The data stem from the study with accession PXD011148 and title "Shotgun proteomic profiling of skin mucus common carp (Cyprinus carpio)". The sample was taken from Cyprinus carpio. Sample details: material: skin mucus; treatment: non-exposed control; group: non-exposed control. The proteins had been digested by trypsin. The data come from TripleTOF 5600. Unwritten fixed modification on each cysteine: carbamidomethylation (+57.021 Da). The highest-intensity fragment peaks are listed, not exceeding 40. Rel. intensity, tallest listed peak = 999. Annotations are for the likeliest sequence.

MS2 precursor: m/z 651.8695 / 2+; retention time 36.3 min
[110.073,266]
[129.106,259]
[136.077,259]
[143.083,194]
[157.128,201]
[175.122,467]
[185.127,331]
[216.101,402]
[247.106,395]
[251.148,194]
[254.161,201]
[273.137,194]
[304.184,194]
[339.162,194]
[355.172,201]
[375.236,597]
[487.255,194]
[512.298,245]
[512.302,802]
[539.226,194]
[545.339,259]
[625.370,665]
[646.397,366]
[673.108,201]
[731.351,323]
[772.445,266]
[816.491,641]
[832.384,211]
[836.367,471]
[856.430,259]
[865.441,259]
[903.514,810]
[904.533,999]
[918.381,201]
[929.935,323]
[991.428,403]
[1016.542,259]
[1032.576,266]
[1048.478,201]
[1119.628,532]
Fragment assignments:
ion	m/z
y1+	175.122
b2+	185.127
b5+	487.255
y5+	545.339
y6+	646.397
y8+	816.491
y9+	903.514
Candidate: AISQSGLTTVGIR
How sure: near certain
PTMs: none
Calculated monoisotopic mass: 1301.7303 Da
Precursor error: -4.5 ppm
Matched intensity: 22%
Backbone bonds with an ion: 6 of 12
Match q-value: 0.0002
Source protein: Proteasome subunit alpha type (LOC109103588, A0A8C1ZRM7)
Protein positions: 31-43
Species: Cyprinus carpio
Observed mass: 1301.724 Da
Residues whose order the peaks leave open: A1-I2, S3-Q4, G6-L7, T9-I12